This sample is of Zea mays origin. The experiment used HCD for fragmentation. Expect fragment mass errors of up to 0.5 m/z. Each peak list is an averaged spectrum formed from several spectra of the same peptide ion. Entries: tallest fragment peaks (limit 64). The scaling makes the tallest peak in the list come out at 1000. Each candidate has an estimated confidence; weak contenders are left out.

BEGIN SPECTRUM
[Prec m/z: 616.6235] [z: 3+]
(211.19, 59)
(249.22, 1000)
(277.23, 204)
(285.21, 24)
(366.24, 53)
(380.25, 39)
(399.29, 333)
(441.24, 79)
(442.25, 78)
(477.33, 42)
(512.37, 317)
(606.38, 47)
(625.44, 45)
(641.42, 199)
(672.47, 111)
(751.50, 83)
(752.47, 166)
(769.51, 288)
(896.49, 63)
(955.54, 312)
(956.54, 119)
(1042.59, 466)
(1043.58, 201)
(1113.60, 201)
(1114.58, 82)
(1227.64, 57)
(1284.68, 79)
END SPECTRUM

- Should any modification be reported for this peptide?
  No, none.

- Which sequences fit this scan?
  YLEGTGNASWQELHDK [confident, 99%]

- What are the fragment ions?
  249.22 a2; 277.23 b2; 399.29 y3; 512.37 y4; 641.42 y5; 751.50 y6-H2O; 752.47 y6-NH3; 769.51 y6; 955.54 y7; 956.54 y7 isotope; 1042.59 y8; 1043.58 y8 isotope; 1113.60 y9; 1114.58 y9 isotope; 1227.64 y10; 1284.68 y11

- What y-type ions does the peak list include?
  y3, y4, y5, y6, y7, y8, y9, y10 and y11.